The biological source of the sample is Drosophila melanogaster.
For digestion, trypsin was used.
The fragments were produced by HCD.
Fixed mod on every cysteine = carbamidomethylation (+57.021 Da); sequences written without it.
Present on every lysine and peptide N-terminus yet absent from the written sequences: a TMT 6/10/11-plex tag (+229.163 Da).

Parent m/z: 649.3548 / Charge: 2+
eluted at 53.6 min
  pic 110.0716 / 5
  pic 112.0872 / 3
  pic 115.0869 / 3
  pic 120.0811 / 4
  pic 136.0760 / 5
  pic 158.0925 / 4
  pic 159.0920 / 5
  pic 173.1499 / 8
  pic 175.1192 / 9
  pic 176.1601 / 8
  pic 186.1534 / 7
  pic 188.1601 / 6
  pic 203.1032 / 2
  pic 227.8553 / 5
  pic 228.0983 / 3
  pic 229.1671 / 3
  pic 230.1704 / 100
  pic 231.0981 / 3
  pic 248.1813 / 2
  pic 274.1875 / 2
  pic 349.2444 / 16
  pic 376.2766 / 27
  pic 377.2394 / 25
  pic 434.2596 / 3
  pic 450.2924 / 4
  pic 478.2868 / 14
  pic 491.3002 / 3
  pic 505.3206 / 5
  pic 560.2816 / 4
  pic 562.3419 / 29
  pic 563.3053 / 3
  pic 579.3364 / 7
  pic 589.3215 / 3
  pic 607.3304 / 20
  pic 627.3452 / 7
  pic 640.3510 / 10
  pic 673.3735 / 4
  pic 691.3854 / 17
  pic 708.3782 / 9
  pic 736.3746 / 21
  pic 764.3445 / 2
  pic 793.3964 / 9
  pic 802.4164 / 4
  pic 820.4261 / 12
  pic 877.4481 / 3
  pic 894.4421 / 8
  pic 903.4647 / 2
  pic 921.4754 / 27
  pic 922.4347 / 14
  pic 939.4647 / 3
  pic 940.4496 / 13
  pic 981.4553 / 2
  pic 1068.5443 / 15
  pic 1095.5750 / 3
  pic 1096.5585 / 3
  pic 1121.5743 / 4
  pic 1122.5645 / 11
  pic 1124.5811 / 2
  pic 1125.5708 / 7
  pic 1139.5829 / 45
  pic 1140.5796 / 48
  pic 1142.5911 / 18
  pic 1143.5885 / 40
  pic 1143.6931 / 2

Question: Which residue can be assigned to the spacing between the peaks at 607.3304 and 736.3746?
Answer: The match is glutamate (E): gap 129.0442, residue mass 129.0426.

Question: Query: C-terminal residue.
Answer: Lysine, K.

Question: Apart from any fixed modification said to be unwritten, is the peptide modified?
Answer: No, none.

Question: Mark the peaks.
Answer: {"120.0811": "immonium F", "230.1704": "intact tag", "349.2444": "a1", "376.2766": "y1", "377.2394": "b1", "450.2924": "a2", "478.2868": "b2", "505.3206": "y2", "562.3419": "y3", "579.3364": "a3", "589.3215": "b3-H2O", "607.3304": "b3", "640.3510": "prec-H2O++", "673.3735": "y4-H2O", "691.3854": "y4", "708.3782": "a4", "736.3746": "b4", "793.3964": "b5", "802.4164": "y5-H2O", "820.4261": "y5", "894.4421": "a6", "903.4647": "y6-H2O", "921.4754": "y6", "922.4347": "b6"}

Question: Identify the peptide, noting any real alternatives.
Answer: FTEEGEK
Confidence in the match: confident, 99%
Other possibilities: none in contention

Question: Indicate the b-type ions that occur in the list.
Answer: b1, b2, b3, b4, b5 and b6.

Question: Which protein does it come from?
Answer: Large ribosomal subunit protein uL24m (mRpL24, Q9VMY1), residues 166 to 172.

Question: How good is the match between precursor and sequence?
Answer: m/z calculated: 649.3556. Resulting error: -1.3 ppm.

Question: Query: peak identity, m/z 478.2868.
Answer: The ion b2 gives the peak at m/z 478.2868; it corresponds to the first 2 residues (FT), charge 1+.